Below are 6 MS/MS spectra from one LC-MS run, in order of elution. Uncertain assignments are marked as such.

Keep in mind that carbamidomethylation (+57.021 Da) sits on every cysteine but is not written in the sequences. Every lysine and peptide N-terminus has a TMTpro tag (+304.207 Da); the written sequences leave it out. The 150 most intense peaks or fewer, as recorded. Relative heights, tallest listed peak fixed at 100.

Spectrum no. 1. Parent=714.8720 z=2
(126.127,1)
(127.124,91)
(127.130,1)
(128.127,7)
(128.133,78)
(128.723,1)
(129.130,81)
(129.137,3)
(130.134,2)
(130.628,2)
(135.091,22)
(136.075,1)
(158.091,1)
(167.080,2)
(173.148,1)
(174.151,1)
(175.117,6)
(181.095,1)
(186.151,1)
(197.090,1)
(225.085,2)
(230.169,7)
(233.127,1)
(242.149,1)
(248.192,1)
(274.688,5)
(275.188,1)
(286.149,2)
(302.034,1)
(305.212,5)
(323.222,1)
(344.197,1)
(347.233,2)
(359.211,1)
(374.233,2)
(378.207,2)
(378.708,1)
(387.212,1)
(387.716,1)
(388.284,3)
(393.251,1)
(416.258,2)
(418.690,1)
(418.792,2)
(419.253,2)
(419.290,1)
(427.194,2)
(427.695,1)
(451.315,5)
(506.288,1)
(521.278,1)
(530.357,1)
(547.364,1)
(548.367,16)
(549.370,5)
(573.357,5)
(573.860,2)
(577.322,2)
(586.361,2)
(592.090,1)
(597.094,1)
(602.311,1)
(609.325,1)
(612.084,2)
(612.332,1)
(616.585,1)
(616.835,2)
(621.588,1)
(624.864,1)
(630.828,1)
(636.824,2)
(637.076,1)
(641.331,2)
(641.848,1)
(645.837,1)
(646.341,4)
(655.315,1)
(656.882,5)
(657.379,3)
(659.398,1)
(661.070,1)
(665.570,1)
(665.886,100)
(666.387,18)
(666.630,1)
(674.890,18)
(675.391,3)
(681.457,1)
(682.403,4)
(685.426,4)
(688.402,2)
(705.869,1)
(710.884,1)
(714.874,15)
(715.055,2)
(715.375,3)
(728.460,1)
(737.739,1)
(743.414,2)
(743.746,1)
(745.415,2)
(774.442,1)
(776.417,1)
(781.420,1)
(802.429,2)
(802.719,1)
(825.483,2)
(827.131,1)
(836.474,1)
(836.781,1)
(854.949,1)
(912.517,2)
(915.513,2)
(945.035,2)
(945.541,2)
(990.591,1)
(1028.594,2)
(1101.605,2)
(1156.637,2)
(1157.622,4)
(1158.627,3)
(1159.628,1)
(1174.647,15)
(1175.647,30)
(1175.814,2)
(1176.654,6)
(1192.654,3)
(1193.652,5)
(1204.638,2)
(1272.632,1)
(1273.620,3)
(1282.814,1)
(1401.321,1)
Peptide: NSAS(+79.97)VGIIQR
Confidence in the match: 0.99
Runners-up: none close
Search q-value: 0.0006
Explained peaks:
- 126.127: tag reporter
- 127.124: tag reporter
- 127.130: tag reporter
- 128.127: tag reporter
- 128.133: tag reporter
- 129.130: tag reporter
- 129.137: tag reporter
- 130.134: tag reporter
- 158.091: y1-NH3
- 175.117: y1
- 242.149: IQ internal
- 286.149: y2-NH3
- 305.212: intact tag
- 416.258: y3
- 419.253: b1
- 506.288: b2
- 577.322: b3
- 586.361: y5
- 646.341: b4-H3PO4
- 665.886: p-H3PO4^2
- 666.387: p-H3PO4^2 13C
- 685.426: y6
- 705.869: p-H2O^2
- 714.874: p^2
- 715.375: p^2 13C
- 745.415: b5-H3PO4
- 802.429: b6-H3PO4
- 825.483: y8-H3PO4
- 912.517: y9-H3PO4
- 915.513: b7-H3PO4
- 1028.594: b8-H3PO4

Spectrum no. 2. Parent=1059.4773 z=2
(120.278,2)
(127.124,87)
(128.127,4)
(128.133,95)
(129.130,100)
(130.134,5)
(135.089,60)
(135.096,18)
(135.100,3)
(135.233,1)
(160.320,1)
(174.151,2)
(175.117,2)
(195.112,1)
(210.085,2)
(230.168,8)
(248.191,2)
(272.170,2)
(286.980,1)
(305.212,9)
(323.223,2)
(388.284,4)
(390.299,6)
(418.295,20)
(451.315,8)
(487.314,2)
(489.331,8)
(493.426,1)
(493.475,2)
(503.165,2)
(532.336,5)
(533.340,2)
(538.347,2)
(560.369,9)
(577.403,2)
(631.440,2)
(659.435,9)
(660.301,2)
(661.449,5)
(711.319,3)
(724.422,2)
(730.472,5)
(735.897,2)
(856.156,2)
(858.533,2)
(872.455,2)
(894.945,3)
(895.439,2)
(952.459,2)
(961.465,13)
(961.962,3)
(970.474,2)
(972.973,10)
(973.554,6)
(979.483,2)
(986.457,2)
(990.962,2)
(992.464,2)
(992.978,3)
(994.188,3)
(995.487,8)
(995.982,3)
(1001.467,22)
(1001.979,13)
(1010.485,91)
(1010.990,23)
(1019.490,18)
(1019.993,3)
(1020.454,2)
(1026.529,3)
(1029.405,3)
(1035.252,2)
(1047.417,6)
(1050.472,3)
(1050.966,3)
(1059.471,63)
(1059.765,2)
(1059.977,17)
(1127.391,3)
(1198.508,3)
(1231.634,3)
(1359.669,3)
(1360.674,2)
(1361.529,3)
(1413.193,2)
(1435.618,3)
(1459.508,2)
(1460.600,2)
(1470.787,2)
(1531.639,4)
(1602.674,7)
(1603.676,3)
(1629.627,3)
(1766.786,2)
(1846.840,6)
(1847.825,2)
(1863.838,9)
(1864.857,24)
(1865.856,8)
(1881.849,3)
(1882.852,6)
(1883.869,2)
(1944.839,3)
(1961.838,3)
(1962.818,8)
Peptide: LAAVAQDEEENASRS(+79.97)SG
Confidence in the match: 0.55
Runners-up: LAAVAQDEEENASRSS(+79.97)G (prob. 0.35); LAAVAQDEEENAS(+79.97)RSSG (prob. 0.10)
The doubt is over which residue is modified.
Source protein: RANBP2-like and GRIP domain-containing protein 5/6 (RGPD5, Q99666)
Protein positions: 1749-1765
Explained peaks for the leading candidate:
- 127.124: tag reporter
- 128.127: tag reporter
- 128.133: tag reporter
- 129.130: tag reporter
- 130.134: tag reporter
- 305.212: intact tag
- 390.299: a1
- 418.295: b1
- 489.331: b2
- 560.369: b3
- 631.440: a4
- 659.435: b4
- 660.301: y7-H3PO4
- 730.472: b5
- 858.533: b6
- 894.945: b14^2
- 895.439: b14^2 13C
- 972.973: b16-H3PO4^2
- 973.554: b7
- 1010.485: p-H3PO4^2
- 1010.990: p-H3PO4^2 13C
- 1047.417: y10-H3PO4
- 1050.472: p-H2O^2
- 1050.966: p-H2O^2 13C
- 1059.471: p^2
- 1059.977: p^2 13C
- 1127.391: y10-H2O
- 1231.634: b9
- 1361.529: y13-H3PO4
- 1459.508: y13
- 1460.600: y14-H3PO4
- 1531.639: y15-H3PO4
- 1602.674: y16-H3PO4
- 1603.676: y16-H3PO4 13C
- 1629.627: y15

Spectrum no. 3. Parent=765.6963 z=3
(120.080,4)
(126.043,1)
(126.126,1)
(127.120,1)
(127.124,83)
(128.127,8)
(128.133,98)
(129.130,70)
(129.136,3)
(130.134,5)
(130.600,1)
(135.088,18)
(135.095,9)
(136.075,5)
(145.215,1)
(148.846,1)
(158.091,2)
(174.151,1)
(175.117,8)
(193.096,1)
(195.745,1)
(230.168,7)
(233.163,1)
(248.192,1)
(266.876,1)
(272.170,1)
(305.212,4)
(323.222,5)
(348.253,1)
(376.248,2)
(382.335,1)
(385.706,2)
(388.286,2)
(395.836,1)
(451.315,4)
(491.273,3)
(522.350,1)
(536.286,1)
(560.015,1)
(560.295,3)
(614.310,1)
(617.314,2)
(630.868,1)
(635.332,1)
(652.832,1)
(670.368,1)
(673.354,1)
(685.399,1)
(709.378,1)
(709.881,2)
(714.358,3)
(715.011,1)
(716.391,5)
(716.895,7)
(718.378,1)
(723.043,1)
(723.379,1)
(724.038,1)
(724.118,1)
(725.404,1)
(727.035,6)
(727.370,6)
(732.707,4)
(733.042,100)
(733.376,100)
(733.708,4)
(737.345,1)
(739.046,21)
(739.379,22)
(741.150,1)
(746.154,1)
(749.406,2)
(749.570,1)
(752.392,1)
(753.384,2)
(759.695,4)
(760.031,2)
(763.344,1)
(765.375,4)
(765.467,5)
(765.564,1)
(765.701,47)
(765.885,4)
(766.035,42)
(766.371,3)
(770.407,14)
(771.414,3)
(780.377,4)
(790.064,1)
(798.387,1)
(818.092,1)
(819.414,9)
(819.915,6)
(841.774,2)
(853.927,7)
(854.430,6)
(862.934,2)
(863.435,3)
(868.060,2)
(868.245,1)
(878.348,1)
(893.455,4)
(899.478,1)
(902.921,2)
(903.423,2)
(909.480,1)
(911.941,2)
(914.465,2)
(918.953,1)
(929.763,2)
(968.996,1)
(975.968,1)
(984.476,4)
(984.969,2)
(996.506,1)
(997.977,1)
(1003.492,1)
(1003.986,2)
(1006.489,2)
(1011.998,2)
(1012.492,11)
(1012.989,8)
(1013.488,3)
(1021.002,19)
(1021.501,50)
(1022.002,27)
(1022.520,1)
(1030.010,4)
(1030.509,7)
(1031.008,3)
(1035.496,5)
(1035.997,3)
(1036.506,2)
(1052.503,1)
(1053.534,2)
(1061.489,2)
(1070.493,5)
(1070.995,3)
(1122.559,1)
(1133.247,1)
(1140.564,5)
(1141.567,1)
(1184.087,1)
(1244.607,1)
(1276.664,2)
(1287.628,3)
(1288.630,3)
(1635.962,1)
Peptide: ADS(+79.97)GYLFSGSRPPSQVSR
Confidence in the match: 0.99
Runners-up: none close
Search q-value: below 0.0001
Explained peaks:
- 120.080: Imm-F
- 126.126: tag reporter
- 127.120: tag reporter
- 127.124: tag reporter
- 128.127: tag reporter
- 128.133: tag reporter
- 129.130: tag reporter
- 129.136: tag reporter
- 130.134: tag reporter
- 136.075: Imm-Y
- 158.091: y1-NH3
- 175.117: y1
- 305.212: intact tag
- 348.253: a1
- 376.248: b1
- 385.706: y7^2
- 491.273: b2
- 560.295: b3-H3PO4
- 617.314: b4-H3PO4
- 652.832: y12^2
- 673.354: y6
- 709.378: y13^2
- 709.881: y13^2 13C
- 714.358: b11-H3PO4^2
- 733.042: p-H3PO4^3
- 733.376: p-H3PO4^3 13C
- 733.708: p-H3PO4^3 13C2
- 752.392: y7-H2O
- 753.384: y7-NH3
- 759.695: p-H2O^3
- 760.031: p-H2O^3 13C
- 763.344: b11^2
- 765.701: p^3
- 766.035: p^3 13C
- 766.371: p^3 13C2
- 770.407: y7
- 771.414: y7 13C
- 780.377: b5-H3PO4
- 819.414: y15^2
- 819.915: y15^2 13C
- 853.927: y16-H3PO4^2
- 854.430: y16-H3PO4^2 13C
- 878.348: b5
- 893.455: b6-H3PO4
- 902.921: y16^2
- 903.423: y16^2 13C
- 909.480: y8-NH3
- 918.953: b15-H3PO4^2
- 996.506: y9-NH3
- 1011.998: b17-H3PO4^2
- 1053.534: y10-NH3
- 1140.564: y11-NH3
- 1141.567: y11-NH3 13C
- 1287.628: y12-NH3
- 1288.630: y12-NH3 13C

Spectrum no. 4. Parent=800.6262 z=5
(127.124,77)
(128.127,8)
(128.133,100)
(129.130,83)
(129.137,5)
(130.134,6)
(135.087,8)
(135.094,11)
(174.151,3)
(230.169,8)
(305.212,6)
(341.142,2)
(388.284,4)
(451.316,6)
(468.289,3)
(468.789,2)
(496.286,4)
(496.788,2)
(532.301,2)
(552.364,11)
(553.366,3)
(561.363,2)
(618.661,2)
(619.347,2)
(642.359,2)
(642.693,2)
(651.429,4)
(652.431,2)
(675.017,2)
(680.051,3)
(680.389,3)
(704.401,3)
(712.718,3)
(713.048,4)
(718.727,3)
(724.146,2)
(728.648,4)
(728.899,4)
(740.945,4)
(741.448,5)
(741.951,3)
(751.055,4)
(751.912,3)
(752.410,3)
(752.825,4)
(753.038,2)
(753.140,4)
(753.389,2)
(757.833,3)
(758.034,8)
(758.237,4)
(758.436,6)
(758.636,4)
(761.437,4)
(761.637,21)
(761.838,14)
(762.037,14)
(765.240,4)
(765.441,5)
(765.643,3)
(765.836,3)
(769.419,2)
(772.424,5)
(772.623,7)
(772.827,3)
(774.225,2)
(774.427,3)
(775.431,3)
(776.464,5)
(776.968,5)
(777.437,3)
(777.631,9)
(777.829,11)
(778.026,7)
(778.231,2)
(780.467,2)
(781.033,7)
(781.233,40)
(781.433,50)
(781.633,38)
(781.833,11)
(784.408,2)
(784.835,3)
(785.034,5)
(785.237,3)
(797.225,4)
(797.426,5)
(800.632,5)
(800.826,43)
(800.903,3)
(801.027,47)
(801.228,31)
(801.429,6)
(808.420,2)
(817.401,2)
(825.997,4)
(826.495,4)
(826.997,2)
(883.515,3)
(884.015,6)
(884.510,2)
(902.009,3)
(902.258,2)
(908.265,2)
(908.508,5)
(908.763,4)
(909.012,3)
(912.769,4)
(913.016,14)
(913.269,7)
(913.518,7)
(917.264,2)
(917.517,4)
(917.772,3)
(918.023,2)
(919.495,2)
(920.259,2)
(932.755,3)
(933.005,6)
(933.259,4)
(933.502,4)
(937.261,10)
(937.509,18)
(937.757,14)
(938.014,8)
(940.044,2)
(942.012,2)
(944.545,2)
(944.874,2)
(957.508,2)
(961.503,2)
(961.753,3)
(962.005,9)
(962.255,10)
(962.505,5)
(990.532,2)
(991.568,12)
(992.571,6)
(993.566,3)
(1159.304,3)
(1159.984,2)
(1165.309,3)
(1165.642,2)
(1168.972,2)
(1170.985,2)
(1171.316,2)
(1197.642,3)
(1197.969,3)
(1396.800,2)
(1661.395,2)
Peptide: KES(+79.97)KEEETS(+79.97)IDVAGKPNEVTK
Confidence in the match: 0.55
Runners-up: KES(+79.97)KEEET(+79.97)SIDVAGKPNEVTK (prob. 0.25); KESKEEET(+79.97)S(+79.97)IDVAGKPNEVTK (prob. 0.10)
The doubt is over which residue is modified.
Source protein: Monocarboxylate transporter 1 (SLC16A1, P53985)
Protein positions: 459-479
Explained peaks for the leading candidate:
- 127.124: tag reporter
- 128.127: tag reporter
- 128.133: tag reporter
- 129.130: tag reporter
- 129.137: tag reporter
- 130.134: tag reporter
- 305.212: intact tag
- 451.316: y1
- 468.289: b3-H3PO4^2
- 468.789: b3-H3PO4^2 13C
- 496.286: y6^2
- 496.788: y6^2 13C
- 532.301: b5^3
- 552.364: y2
- 553.366: y2 13C
- 651.429: y3
- 652.431: y3 13C
- 740.945: y8^2
- 741.448: y8^2 13C
- 741.951: y8^2 13C2
- 776.464: y9^2
- 776.968: y9^2 13C
- 780.467: y4
- 781.033: p-H3PO4^5
- 797.225: p-NH3^5
- 797.426: p-NH3^5 13C
- 825.997: y10^2
- 826.495: y10^2 13C
- 826.997: y10^2 13C2
- 883.515: y11^2
- 884.015: y11^2 13C
- 884.510: y11^2 13C2
- 940.044: y12^2
- 991.568: y6
- 992.571: y6 13C
- 993.566: y6 13C2

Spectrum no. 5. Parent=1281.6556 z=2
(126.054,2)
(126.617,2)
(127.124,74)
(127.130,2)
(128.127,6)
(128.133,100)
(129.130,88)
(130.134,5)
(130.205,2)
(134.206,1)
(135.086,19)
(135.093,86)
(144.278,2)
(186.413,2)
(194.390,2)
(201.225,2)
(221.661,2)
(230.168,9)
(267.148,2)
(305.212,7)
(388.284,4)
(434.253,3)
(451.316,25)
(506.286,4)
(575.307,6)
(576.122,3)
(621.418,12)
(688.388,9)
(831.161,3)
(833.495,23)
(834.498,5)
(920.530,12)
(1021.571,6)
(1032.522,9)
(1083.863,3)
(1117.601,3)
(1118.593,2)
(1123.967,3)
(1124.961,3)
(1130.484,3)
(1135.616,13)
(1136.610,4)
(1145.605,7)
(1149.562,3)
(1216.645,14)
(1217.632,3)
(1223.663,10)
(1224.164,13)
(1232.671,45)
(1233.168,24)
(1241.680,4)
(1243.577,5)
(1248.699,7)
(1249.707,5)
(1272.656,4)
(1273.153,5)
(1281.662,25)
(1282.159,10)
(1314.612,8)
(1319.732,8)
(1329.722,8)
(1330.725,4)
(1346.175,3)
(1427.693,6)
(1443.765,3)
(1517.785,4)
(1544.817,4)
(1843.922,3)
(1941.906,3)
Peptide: SNS(+79.97)LSEQLAINTSPDAVK
Confidence in the match: 0.90
Runners-up: SNSLS(+79.97)EQLAINTSPDAVK (prob. 0.10)
The doubt is over which residue is modified.
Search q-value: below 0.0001
Source protein: FK506-binding protein 15 (FKBP15, Q5T1M5)
Protein positions: 344-361
Explained peaks for the leading candidate:
- 127.124: tag reporter
- 127.130: tag reporter
- 128.127: tag reporter
- 128.133: tag reporter
- 129.130: tag reporter
- 130.134: tag reporter
- 305.212: intact tag
- 451.316: y1
- 506.286: b2
- 575.307: b3-H3PO4
- 621.418: y3
- 688.388: b4-H3PO4
- 833.495: y5
- 834.498: y5 13C
- 920.530: y6
- 1021.571: y7
- 1032.522: b7-H3PO4
- 1117.601: y8-H2O
- 1130.484: b7
- 1135.616: y8
- 1136.610: y8 13C
- 1145.605: b8-H3PO4
- 1216.645: b9-H3PO4
- 1232.671: p-H3PO4^2
- 1233.168: p-H3PO4^2 13C
- 1243.577: b8
- 1248.699: y9
- 1249.707: y9 13C
- 1272.656: p-H2O^2
- 1273.153: p-H2O^2 13C
- 1281.662: p^2
- 1282.159: p^2 13C
- 1314.612: b9
- 1319.732: y10
- 1329.722: b10-H3PO4
- 1330.725: b10-H3PO4 13C
- 1427.693: b10
- 1443.765: b11-H3PO4
- 1544.817: b12-H3PO4
- 1843.922: b15-H3PO4
- 1941.906: b15

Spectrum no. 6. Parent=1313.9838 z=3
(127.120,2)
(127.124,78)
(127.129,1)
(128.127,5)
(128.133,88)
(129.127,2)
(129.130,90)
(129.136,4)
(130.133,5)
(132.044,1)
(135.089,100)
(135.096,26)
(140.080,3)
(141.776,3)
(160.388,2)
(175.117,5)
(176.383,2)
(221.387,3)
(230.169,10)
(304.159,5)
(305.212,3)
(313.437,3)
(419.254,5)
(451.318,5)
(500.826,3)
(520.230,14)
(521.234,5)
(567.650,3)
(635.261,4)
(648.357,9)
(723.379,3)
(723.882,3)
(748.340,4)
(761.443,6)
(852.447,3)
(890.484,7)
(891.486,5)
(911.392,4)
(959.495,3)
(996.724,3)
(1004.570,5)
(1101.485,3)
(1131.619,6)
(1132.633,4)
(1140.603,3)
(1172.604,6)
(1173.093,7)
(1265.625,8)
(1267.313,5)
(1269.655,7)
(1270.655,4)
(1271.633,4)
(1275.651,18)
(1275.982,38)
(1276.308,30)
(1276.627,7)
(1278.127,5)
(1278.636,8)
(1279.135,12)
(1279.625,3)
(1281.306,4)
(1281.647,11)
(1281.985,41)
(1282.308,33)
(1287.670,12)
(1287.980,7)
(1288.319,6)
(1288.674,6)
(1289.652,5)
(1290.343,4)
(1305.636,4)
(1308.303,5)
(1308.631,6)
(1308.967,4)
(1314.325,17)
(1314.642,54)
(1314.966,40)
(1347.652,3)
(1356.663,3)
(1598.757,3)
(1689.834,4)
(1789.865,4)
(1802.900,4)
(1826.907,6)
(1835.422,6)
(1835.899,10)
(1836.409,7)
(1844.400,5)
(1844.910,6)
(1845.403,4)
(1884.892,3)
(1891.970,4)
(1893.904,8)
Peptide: NTQIELQSS(+79.97)PDVQNSLLEDKTYLDSEER
Confidence in the match: 0.75
Runners-up: NTQIELQS(+79.97)SPDVQNSLLEDKTYLDSEER (prob. 0.10)
The doubt is over which residue is modified.
Source protein: Protein TASOR (TASOR, Q9UK61)
Protein positions: 1544-1571
Explained peaks for the leading candidate:
- 127.120: tag reporter
- 127.124: tag reporter
- 127.129: tag reporter
- 128.127: tag reporter
- 128.133: tag reporter
- 129.127: tag reporter
- 129.130: tag reporter
- 129.136: tag reporter
- 130.133: tag reporter
- 175.117: y1
- 304.159: y2
- 305.212: intact tag
- 419.254: b1
- 520.230: y4
- 521.234: y4 13C
- 635.261: y5
- 648.357: b3
- 748.340: y6
- 761.443: b4
- 890.484: b5
- 891.486: b5 13C
- 911.392: y7
- 1131.619: b7
- 1278.127: y19^2
- 1278.636: y19^2 13C
- 1279.135: y19^2 13C2
- 1281.306: p-H3PO4^3
- 1281.647: p-H3PO4^3 13C
- 1281.985: p-H3PO4^3 13C2
- 1287.670: b9-H3PO4
- 1288.674: b9-H3PO4 13C
- 1308.303: p-NH3^3
- 1308.631: p-NH3^3 13C
- 1308.967: p-NH3^3 13C2

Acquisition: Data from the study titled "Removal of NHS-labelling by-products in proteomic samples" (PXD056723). Species in the dataset: Homo sapiens and Bos taurus. Tryptic digests labelled with TMTpro, quenched/treated with Tris, hydroxylamine or methylamine (or methanol, ammonium hydroxide for protein mix, 3 h); channels pooled and phosphopeptides enriched with magnetic Zr IMAC beads; LC-MS/MS on Orbitrap Ascend. Recorded for this sample: strain: Expi293; material: cell line tryptic peptides; treatment: pooled quench conditions; extract: phosphopeptide enriched (Zr IMAC); pooled channels: Tris, hydroxylamine, methylamine quench. The digestion used trypsin. Instrument used: Orbitrap Ascend. Fragmentation used: HCD.